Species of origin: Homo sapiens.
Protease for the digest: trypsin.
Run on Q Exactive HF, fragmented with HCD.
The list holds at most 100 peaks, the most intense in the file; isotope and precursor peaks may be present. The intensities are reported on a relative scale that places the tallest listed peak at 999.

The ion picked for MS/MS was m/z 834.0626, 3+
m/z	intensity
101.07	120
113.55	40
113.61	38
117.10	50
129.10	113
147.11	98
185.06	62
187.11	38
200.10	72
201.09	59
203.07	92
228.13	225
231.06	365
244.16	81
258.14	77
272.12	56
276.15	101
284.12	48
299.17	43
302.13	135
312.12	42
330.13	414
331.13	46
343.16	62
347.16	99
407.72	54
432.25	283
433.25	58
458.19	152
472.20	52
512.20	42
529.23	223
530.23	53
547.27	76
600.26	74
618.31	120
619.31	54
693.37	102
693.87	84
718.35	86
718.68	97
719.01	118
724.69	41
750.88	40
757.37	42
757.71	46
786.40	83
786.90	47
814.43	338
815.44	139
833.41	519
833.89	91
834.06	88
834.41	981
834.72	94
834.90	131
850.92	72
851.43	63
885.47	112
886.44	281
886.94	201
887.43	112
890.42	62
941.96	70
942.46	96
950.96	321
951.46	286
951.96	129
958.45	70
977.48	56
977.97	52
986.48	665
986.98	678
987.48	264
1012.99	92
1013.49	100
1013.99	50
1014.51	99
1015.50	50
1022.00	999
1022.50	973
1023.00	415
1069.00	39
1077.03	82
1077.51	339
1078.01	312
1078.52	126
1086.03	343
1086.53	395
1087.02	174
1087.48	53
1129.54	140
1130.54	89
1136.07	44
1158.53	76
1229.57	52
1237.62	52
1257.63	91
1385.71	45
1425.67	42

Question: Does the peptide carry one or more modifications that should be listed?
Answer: Yes, this peptide has deamidation on N11.

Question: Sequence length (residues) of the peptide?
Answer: A total of 24 residues.

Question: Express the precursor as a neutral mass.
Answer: Result 2499.166 Da; calc: (m/z − 1.00728) × 3.

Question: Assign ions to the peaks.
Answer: 147.11 (y1), 276.15 (y2), 432.25 (y4), 547.27 (y5), 618.31 (y6), 814.43 (y8), 407.72 (y8++), 885.47 (y9), 1129.54 (y11), 1257.63 (y12), 1385.71 (y13), 693.37 (y13++), 750.88 (y14++), 786.40 (y15++), 850.92 (y16++), 886.44 (y17++), 950.96 (y18++), 986.48 (y19++), 1022.00 (y20++), 1086.03 (y21++), 231.06 (b2), 330.13 (b3), 458.19 (b4), 529.23 (b5), 600.26 (b6), 129.10 (y1-H2O), 258.14 (y2-H2O), 941.96 (y18-H2O++), 977.48 (y19-H2O++), 977.97 (y19-NH3++), 1012.99 (y20-H2O++), 1077.03 (y21-H2O++), 1077.51 (y21-NH3++), 312.12 (b3-H2O), 512.20 (b5-NH3), 203.07 (a2), 302.13 (a3), 834.06 (parent+++), 200.10 (internal QA), 201.09 (internal AE), 228.13 (internal VQ), 272.12 (internal AAE), 299.17 (internal VQA), 343.16 (internal DVQ), 101.07 (Imm-Q), 331.13 (b3 13C), 433.25 (y4 13C), 530.23 (b5 13C), 619.31 (y6 13C), 693.87 (y13++ 13C), 786.90 (y15++ 13C), 815.44 (y8 13C), 851.43 (y16++ 13C), 886.94 (y17++ 13C), 942.46 (y18-H2O++ 13C), 951.46 (y18++ 13C), 951.96 (y18++ 13C2), 986.98 (y19++ 13C), 987.48 (y19++ 13C2), 1013.49 (y20-H2O++ 13C), 1013.99 (y20-H2O++ 13C2), 1022.50 (y20++ 13C), 1023.00 (y20++ 13C2), 1078.01 (y21-NH3++ 13C), 1078.52 (y21-NH3++ 13C2), 1086.53 (y21++ 13C), 1087.02 (y21++ 13C2), 1130.54 (y11 13C)

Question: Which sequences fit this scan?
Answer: DDVQAAEAEAN(+0.98)KKDEAPVADGVEK
Reliability: 98%

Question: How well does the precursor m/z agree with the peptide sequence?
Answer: The error is +1.9 ppm relative to the theoretical m/z of 834.0610.